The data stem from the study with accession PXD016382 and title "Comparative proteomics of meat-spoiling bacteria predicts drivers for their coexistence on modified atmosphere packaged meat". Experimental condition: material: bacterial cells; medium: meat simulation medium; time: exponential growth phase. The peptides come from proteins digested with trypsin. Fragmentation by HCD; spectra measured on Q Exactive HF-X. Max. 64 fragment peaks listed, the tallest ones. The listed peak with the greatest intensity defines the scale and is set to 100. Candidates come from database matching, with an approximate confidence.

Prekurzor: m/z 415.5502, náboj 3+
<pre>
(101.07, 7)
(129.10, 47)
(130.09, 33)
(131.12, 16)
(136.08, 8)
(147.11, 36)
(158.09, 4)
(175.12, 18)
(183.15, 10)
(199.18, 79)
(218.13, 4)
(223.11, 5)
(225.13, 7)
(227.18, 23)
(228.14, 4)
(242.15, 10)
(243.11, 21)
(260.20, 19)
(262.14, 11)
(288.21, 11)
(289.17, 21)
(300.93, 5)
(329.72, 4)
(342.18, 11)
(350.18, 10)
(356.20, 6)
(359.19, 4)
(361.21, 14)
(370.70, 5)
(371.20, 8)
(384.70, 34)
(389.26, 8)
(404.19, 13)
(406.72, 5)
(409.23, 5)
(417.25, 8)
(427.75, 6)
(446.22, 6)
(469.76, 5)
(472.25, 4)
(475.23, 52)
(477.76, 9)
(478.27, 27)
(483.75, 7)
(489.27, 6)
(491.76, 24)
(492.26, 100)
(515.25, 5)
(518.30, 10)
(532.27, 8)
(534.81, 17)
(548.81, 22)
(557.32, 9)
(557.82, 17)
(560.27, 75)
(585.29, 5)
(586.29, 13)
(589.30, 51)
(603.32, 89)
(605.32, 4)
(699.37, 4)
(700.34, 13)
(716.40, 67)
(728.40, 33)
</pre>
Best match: RMSANPIAN(deam)GGR 99%
Modifications: deamidation on N9 | Elemental formula: C49H85N19O17S | Explained intensity: 16% | Bonds covered: 6 of 11
Fragment annotation:
  158.09 y1-NH3
  175.12 y1
  289.17 y3
  404.19 y4
  446.22 b4
  475.23 y5
  532.27 a5
  560.27 b5